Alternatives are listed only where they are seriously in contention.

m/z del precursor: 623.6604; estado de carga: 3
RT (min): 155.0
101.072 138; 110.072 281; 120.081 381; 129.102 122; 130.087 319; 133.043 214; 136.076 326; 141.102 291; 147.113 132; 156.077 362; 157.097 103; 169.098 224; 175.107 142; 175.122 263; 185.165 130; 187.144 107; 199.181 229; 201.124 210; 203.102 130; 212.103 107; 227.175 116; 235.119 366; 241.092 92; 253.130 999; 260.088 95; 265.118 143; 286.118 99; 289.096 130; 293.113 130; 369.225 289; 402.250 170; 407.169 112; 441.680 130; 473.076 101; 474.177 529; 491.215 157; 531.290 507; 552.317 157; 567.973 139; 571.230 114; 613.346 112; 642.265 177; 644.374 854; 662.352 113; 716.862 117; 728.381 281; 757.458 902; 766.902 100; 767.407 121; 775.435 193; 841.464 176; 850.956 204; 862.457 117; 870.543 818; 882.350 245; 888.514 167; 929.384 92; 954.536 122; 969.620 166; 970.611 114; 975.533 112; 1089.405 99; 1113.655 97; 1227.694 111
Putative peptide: (cam)-AC(cam)ANPANGSVILLENLR
ID confidence: 90%
Also possible: nothing close
Theoretical neutral mass: 1867.9574 Da; Matched intensity: 39%; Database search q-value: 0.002; Species: Gallus gallus; Stretches of unproven order: A1-C2, A3-N4, G8-S9, N15-L16
Marked peaks: a(1) (101.072), C(cam) immonium (133.043), y(1) (175.122), b(2) (289.096), y(3) (402.250), b(4) (474.177), y(4) (531.290), b(5) (571.230), b(6) (642.265), y(5) (644.374), y(6) (757.458), y(16)-NH3^2 (862.457), y(7) (870.543), b(9)-H2O (882.350), y(8) (969.620), y(10) (1113.655), y(11) (1227.694)

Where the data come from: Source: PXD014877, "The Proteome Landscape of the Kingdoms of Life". The sample: organism: Gallus gallus; fraction: high-pH fraction 7. Cleavage enzyme: trypsin. Setup: Q Exactive, HCD.